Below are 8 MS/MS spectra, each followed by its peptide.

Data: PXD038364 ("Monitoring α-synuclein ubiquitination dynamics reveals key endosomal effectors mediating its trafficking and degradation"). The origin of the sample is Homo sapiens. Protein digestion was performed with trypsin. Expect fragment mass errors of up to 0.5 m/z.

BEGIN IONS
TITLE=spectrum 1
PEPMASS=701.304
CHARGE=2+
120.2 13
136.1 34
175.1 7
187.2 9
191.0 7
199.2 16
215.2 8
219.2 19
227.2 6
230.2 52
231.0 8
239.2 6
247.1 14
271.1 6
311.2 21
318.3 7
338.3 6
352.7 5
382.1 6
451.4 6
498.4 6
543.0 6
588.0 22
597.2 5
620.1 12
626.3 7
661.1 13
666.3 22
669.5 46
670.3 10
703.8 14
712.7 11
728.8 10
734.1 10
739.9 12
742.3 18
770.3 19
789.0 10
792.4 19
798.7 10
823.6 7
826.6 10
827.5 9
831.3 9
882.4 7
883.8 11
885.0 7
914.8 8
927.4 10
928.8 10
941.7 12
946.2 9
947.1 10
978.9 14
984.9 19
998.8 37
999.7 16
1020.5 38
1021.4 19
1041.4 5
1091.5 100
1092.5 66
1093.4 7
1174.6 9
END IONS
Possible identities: {"YM[+15.9949]AC[+125.0477]C[+125.0477]LLYR": 0.90}
Measured neutral mass: 1400.593 Da
Peak assignments: 1091.5 y7; 1092.5 y7 13C; 1020.5 y6; 311.2 b2; 1021.4 y6 13C; 792.4 y5; 620.1 y8²⁺; 175.1 y1; 338.3 y2; 382.1 b3; 451.4 y3

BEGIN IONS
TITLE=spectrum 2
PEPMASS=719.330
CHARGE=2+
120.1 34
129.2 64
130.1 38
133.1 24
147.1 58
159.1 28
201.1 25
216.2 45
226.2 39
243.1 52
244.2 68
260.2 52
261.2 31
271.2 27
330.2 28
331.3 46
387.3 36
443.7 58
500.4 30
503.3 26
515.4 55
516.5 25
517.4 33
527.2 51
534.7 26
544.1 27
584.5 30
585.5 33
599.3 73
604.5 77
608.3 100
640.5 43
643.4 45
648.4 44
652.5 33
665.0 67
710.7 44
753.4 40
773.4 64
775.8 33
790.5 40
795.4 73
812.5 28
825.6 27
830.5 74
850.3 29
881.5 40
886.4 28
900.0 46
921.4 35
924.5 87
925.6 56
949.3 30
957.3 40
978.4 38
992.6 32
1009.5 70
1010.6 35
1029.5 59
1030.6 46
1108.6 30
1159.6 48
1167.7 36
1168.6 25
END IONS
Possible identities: {"[+42.0106]-C[+125.0477]DKEFMWALK": 0.90}
Protein: Myotrophin (MTPN, P58546) | Protein's organism: Homo sapiens | Measured neutral mass: 1436.645 Da
Peak assignments: 924.5 y7; 795.4 y6; 147.1 y1; 925.6 y7 13C; 260.2 y2; 243.1 a1; 331.3 y3; 643.4 b4; 710.7 p-H2O²⁺; 648.4 y5; 1167.7 y9; 921.4 b6; 120.1 immonium F; 517.4 y4; 584.5 y9²⁺; 159.1 immonium W; 271.2 b1; 1168.6 y9 13C

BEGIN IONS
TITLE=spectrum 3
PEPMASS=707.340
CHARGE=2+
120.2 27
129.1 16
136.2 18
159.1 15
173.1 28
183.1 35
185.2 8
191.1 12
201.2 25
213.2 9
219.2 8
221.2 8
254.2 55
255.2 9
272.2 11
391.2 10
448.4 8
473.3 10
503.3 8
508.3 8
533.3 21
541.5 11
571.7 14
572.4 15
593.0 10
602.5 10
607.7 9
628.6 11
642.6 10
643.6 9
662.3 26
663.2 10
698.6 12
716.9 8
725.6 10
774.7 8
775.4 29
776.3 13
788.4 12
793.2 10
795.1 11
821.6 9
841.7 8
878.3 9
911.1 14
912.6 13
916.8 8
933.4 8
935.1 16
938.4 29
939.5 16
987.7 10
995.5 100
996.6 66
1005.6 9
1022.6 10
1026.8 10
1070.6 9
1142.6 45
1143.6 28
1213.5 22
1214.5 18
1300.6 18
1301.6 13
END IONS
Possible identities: {"ISAFGYLEC[+125.0477]SAK": 0.90}
Protein: Rho-related GTP-binding protein RhoC (RHOC, P08134) | Protein's organism: Homo sapiens | Measured neutral mass: 1412.665 Da
Peak assignments: 995.5 y8; 996.6 y8 13C; 254.2 b3-H2O; 1142.6 y9; 183.1 b2-H2O; 775.4 y6; 938.4 y7; 173.1 a2; 1143.6 y9 13C; 120.2 immonium F; 662.3 y5; 201.2 b2; 1213.5 y10; 533.3 y4; 1300.6 y11; 136.2 immonium Y; 1214.5 y10 13C; 939.5 y7 13C; 129.1 y1-H2O; 1301.6 y11 13C; 776.3 y6 13C; 698.6 p-H2O²⁺; 272.2 b3; 663.2 y5 13C

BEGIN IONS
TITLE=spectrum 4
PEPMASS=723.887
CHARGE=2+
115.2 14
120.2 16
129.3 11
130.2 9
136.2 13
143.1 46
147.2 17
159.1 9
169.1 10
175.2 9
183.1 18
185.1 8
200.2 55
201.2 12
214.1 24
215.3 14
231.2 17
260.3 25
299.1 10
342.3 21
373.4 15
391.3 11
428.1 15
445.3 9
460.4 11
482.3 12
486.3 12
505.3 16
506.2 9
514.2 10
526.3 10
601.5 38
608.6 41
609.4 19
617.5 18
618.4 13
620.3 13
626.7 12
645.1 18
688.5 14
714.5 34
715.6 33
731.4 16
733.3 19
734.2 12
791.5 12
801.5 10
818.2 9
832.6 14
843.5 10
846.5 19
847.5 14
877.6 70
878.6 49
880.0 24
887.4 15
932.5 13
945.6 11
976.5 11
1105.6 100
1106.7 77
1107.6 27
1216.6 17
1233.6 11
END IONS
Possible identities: {"AAAQC[+125.0477]YIDLIIK": 0.90}
Protein: Coatomer subunit beta (COPB1, P53618) | Protein's organism: Homo sapiens | Measured neutral mass: 1445.759 Da
Peak assignments: 1105.6 y8; 1106.7 y8 13C; 877.6 y7; 878.6 y7 13C; 143.1 b2; 601.5 y5; 714.5 y6; 260.3 y2; 214.1 b3; 342.3 b4; 846.5 b7; 733.3 b6; 617.5 y9²⁺; 1216.6 y9-NH3; 147.2 y1; 373.4 y3; 688.5 y11²⁺; 136.2 immonium Y; 486.3 y4; 1233.6 y9

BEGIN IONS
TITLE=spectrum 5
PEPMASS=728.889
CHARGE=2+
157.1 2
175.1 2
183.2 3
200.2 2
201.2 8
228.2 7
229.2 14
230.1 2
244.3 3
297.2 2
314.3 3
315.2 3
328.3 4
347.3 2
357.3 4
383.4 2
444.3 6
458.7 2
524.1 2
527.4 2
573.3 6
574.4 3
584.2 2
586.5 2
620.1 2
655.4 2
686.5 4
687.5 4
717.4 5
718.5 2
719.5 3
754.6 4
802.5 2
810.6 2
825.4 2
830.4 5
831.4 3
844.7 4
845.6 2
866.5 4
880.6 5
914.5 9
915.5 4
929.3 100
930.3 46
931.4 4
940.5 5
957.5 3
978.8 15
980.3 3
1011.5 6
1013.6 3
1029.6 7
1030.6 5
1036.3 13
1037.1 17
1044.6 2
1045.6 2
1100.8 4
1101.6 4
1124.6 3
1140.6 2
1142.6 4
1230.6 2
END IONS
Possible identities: {"INEAVEC[+125.0477]LLSLK": 0.90}
Protein: Bifunctional glutamate/proline--tRNA ligase (EPRS1, P07814) | Protein's organism: Homo sapiens | Measured neutral mass: 1455.763 Da
Peak assignments: 228.2 b2; 1029.6 y8; 1011.5 y8-H2O; 573.3 y5; 1030.6 y8 13C; 866.5 b7-H2O; 357.3 b3; 1100.8 y9; 980.3 b8-NH3; 574.4 y5 13C; 347.3 y3; 200.2 a2

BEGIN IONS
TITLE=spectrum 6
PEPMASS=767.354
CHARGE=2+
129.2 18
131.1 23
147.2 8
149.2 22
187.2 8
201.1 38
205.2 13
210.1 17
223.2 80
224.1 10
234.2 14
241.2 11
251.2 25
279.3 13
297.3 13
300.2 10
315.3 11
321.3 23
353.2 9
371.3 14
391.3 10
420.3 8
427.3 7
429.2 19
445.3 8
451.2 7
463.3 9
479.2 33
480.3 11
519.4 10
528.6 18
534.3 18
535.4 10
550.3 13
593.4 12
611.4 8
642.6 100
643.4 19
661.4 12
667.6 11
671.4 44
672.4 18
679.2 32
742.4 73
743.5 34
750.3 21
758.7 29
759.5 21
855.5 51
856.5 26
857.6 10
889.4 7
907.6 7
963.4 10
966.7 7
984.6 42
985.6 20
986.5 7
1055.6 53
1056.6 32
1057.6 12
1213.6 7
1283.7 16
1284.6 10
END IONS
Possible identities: {"SYC[+125.0477]AEIAHNVSSK": 0.90}
Protein: Large ribosomal subunit protein eL32 (RPL32, P62910) | Protein's organism: Homo sapiens | Measured neutral mass: 1532.693 Da
Peak assignments: 642.6 y11²⁺; 223.2 a2; 742.4 y7; 1055.6 y10; 855.5 y8; 671.4 y6; 984.6 y9; 743.5 y7 13C; 479.2 b3; 679.2 b5; 1056.6 y10 13C; 758.7 p-H2O²⁺; 856.5 y8 13C; 251.2 b2; 321.3 y3; 985.6 y9 13C; 534.3 y5; 528.6 y10²⁺; 672.4 y6 13C; 129.2 y1-H2O; 1283.7 y11; 234.2 y2; 550.3 b4; 661.4 b5-H2O; 480.3 b3 13C; 519.4 y10-H2O²⁺; 1284.6 y11 13C; 147.2 y1; 420.3 y4; 1213.6 b10; 451.2 a3; 966.7 y9-H2O

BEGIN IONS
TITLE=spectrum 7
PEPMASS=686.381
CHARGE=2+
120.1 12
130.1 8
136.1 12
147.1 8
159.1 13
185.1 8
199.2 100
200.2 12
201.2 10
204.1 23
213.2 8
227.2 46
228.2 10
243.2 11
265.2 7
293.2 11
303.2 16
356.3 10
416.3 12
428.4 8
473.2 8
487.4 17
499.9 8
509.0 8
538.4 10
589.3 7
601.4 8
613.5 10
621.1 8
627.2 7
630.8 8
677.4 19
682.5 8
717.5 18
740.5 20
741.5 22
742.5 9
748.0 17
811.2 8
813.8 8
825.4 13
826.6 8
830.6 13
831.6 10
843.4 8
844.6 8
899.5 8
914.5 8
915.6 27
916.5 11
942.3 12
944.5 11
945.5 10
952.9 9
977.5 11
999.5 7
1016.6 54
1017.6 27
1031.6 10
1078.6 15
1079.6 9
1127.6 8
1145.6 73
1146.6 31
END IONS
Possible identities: {"LLETC[+125.0477]SIALVGK": 0.90}
Protein: CTP synthase 1 (CTPS1, P17812) | Protein's organism: Homo sapiens | Measured neutral mass: 1370.747 Da
Peak assignments: 199.2 a2; 1145.6 y10; 1016.6 y9; 227.2 b2; 1146.6 y10 13C; 1017.6 y9 13C; 915.6 y8; 204.1 y2; 677.4 p-H2O²⁺; 487.4 y5; 303.2 y3; 416.3 y4; 916.5 y8 13C; 356.3 b3; 509.0 y9²⁺; 1127.6 y10-H2O; 130.1 y1-NH3; 621.1 y11-H2O²⁺; 147.1 y1; 999.5 y9-NH3

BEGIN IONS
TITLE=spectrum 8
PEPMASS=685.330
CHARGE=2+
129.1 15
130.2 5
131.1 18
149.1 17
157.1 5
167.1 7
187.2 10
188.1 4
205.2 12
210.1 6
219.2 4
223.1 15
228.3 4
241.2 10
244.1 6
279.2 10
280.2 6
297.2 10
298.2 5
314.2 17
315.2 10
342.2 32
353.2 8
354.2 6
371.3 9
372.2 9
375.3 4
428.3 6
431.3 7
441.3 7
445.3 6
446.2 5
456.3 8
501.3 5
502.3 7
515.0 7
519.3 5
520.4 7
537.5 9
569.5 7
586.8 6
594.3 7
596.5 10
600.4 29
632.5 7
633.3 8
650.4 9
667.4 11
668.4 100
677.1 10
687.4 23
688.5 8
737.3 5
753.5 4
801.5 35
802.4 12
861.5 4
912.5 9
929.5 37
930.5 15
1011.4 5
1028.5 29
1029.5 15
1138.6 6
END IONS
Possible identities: {"LC[+125.0477]VQNSPQEAR": 0.90}
Protein: Cleavage stimulation factor subunit 2 (CSTF2, P33240) | Protein's organism: Homo sapiens | Measured neutral mass: 1368.645 Da
Peak assignments: 929.5 y8; 801.5 y7; 342.2 b2; 600.4 y5; 1028.5 y9; 687.4 y6; 314.2 a2; 1029.5 y9 13C; 930.5 y8 13C; 802.4 y7 13C; 677.1 p-NH3²⁺; 912.5 y8-NH3; 688.5 y6 13C; 441.3 b3; 515.0 y9²⁺; 157.1 y1-H2O; 1011.4 y9-NH3; 228.3 y2-H2O; 375.3 y3; 753.5 b6-NH3